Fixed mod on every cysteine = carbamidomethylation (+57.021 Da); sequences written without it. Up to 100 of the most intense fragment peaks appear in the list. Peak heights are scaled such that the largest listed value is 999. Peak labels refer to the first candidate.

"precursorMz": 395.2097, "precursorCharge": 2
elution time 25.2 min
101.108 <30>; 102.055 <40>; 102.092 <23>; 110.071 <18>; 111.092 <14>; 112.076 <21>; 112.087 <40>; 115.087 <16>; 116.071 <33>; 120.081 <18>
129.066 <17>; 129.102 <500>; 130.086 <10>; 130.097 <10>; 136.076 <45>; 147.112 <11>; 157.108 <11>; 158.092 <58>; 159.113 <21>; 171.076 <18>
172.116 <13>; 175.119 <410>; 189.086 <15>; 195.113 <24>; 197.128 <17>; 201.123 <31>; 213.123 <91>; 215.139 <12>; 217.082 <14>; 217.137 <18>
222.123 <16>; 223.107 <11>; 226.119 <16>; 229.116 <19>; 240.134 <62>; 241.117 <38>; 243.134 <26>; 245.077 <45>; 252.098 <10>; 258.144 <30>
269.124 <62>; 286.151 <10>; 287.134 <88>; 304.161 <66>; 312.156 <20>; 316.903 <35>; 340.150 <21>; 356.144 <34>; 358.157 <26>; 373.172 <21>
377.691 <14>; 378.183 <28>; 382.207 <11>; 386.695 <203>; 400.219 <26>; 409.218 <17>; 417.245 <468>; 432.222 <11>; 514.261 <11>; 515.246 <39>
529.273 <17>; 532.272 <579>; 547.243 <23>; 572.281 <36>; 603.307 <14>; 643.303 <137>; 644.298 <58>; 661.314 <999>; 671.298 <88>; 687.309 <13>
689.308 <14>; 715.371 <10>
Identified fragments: 175.119 y1, 304.161 y2, 417.245 y3, 532.272 y4, 603.307 y5, 258.144 b3, 373.172 b4, 157.108 y1-H2O, 158.092 y1-NH3, 286.151 y2-H2O, 287.134 y2-NH3, 400.219 y3-NH3, 514.261 y4-H2O, 515.246 y4-NH3, 240.134 b3-H2O, 159.113 a2, 386.695 p-NH3++, 201.123 DL-CO internal, 215.139 LE-CO internal, 229.116 DL internal, 243.134 LE internal, 340.150 DLE-H2O internal, 358.157 DLE internal, 102.055 imm E, 112.087 imm R-NH3
Interpretation: SVADLER
P(correct): 25%
Not ruled out: SVADELR, 20%; STPSLER, 10%
Observed mass: 788.405 Da

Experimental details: Species sampled: Homo sapiens. Sample conditions: strain: VCaP; material: prostate cancer cell line. Digestion of the proteins employed trypsin. These are HCD spectra acquired on Q Exactive Plus.